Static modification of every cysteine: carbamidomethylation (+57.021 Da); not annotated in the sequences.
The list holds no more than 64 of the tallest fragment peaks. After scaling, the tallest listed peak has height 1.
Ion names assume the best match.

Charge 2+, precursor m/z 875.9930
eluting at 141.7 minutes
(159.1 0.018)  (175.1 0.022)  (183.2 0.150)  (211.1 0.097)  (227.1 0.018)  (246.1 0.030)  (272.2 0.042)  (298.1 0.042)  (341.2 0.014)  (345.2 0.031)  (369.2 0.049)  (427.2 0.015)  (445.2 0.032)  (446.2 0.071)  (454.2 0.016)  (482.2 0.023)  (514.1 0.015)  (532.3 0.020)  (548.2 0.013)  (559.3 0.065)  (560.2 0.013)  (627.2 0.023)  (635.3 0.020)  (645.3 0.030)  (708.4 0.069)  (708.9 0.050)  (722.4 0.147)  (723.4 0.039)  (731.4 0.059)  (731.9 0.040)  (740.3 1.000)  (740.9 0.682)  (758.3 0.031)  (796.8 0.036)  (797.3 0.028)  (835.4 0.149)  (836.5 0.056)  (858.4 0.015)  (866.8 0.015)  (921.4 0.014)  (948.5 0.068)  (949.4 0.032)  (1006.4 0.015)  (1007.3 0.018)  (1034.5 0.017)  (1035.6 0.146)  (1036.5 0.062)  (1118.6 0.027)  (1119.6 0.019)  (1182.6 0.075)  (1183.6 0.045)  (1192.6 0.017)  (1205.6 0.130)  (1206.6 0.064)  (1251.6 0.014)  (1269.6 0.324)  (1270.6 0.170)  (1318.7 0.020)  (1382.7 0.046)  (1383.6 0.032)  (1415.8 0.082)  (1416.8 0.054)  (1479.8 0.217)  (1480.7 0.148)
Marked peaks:
- y1 +R, 175.1
- y2 +A, 246.1
- y3 +V, 345.2
- y4 +T, 446.2
- y5 +L, 559.3
- y6 +Y, 722.4
- y7 +L, 835.4
- y8 +L, 948.5
- y9 +S, 1035.6
- y10 +M(ox), 1182.6
- y11 +S, 1269.6
- y11 2+, 635.3
- y12 +I, 1382.7
- y13 +P, 1479.8
- y13 2+, 740.3
- y14 2+ +I, 796.8
- b3 +TGI, 272.2
- b4 +P, 369.2
- b5 +I, 482.2
- b11, 1192.6
- y11-H2O, 1251.6
- y13-H2O 2+, 731.4
- y5 isotope, 560.2
- y6 isotope, 723.4
- y7 isotope, 836.5
- y8 isotope, 949.4
- y9 isotope, 1036.5
- y10 isotope, 1183.6
- y11 isotope, 1270.6
- y12 isotope, 1383.6
- y13 isotope, 1480.7
Best candidate: TGIPISM(ox)SLLYLTVAR
Estimated probability: 0.99
Lower-ranked matches: none found
Modifications: oxidation on M7 | Calculated monoisotopic mass: 1749.9699 Da | Error: +0.9 ppm | Cleavages seen: 14 of 15 | From protein: F-box only protein 21 (Fbxo21, Q8VDH1) | Precursor neutral mass: 1749.971 Da

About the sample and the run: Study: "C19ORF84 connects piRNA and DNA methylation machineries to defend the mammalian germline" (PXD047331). Species of origin: Mus musculus. HA immunoprecipitation, on-bead/in-solution tryptic digestion, StageTip cleanup; 50 cm EASY-Spray C18, 190 min gradient on Ultimate 3000 coupled to Orbitrap Fusion Lumos, HCD with ion trap MS2. Digest: trypsin. Note that the data were acquired on Orbitrap Fusion Lumos with HCD fragmentation. Fragment masses are of low resolution, good to about 0.5 m/z.